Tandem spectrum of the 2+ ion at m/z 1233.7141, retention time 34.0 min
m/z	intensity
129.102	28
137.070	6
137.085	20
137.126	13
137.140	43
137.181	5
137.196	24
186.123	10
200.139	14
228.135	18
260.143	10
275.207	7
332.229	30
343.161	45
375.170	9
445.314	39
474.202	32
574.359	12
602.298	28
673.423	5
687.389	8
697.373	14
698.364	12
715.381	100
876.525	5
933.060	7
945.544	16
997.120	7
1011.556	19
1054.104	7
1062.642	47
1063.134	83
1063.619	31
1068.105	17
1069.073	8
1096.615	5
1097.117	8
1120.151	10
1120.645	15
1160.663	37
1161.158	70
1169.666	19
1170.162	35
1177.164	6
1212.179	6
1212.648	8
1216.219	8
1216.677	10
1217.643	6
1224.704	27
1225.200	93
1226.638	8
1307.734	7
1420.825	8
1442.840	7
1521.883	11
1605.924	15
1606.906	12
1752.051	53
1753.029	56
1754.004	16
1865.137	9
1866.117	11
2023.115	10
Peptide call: NIDMKIPLVVRLEGTNVEIGKK (very high, 99%)
Mass error: +3.9 ppm
Explained intensity: 67%
Cleavages seen: 13 of 21
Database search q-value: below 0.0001
From protein: Succinate--CoA ligase [ADP-forming] subunit beta (sucC, B2UMH5)
Protein positions: 345-366
Protein's organism: Akkermansia muciniphila
Observed mass: 2465.414 Da
Residues whose order the peaks leave open: N1-I2, P7-V9, V10-E13, G14-N16
Interpreted peaks:
y2: 275.207
y3: 332.229
y4: 445.314
y5: 574.359
y6: 673.423
y9: 945.544
y13: 1442.840
y16: 1752.051
y16^2: 876.525
y17: 1865.137
y17^2: 933.060
y18^2: 997.120
y19^2: 1062.642
y20^2: 1120.151
b2: 228.135
b3: 343.161
b4: 474.202
b5: 602.298
b6: 715.381
b13: 1521.883
b18^2: 1011.556
b19^2: 1068.105
b20^2: 1096.615
b21^2: 1160.663
y1-H2O: 129.102
y11-H2O: 1169.666
y19-NH3^2: 1054.104
b6-H2O: 697.373
b6-NH3: 698.364
a2: 200.139
a6: 687.389
parent-H2O^2: 1224.704
parent-NH3^2: 1225.200
int(GK): 186.123
int(MK): 260.143
int(DMK): 375.170
b20^2 13C: 1097.117
y20^2 13C: 1120.645
b21^2 13C: 1161.158

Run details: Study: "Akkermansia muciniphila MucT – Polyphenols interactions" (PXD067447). Sample organism: Akkermansia muciniphila ATCC BAA-835. Sample conditions: strain: MucT (ATCC BAA-835); material: cells; medium: basal medium; treatment: vehicle control; time: 21 h. Digestion was done with trypsin. Instrument = Orbitrap Exploris 480; fragmentation = HCD.